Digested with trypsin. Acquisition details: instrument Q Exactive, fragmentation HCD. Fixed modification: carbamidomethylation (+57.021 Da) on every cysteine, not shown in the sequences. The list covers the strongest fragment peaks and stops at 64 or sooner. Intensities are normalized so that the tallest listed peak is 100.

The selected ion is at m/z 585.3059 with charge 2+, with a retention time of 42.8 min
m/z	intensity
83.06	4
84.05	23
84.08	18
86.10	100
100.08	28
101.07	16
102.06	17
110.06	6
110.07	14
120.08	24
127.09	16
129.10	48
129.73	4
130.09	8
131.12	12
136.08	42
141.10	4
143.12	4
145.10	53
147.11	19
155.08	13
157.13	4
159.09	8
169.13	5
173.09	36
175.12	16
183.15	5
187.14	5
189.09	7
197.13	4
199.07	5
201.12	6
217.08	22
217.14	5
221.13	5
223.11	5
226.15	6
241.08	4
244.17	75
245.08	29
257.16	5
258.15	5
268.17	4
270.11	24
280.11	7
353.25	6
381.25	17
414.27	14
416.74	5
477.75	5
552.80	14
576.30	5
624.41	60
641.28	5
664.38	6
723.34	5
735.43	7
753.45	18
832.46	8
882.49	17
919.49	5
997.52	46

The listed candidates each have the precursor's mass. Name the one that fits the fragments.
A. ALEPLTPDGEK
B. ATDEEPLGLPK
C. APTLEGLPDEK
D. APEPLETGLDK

Chosen: B (ATDEEPLGLPK). Looking at matched b and y ions, we get 1 for A, 8 for B, 1 for C and 1 for D.

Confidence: 0.99
Peak identities: immonium L/I 86.10; y2 244.17; y6 624.41; a2 145.10; y1-H2O 129.10; y9 997.52; b2 173.09; internal DE 245.08; b3-H2O 270.11; immonium E-H2O 84.05; internal TD 217.08; y1 147.11; y7 753.45; immonium K-NH3 84.08; immonium E 102.06; y8 882.49; internal PLGL 381.25; y4 414.27; b2-H2O 155.08; y1-NH3 130.09; internal TD-CO 189.09; y7-H2O 735.43; y2-H2O 226.15; internal TD-H2O 199.07; precursor-H2O(2+) 576.30; internal PLG 268.17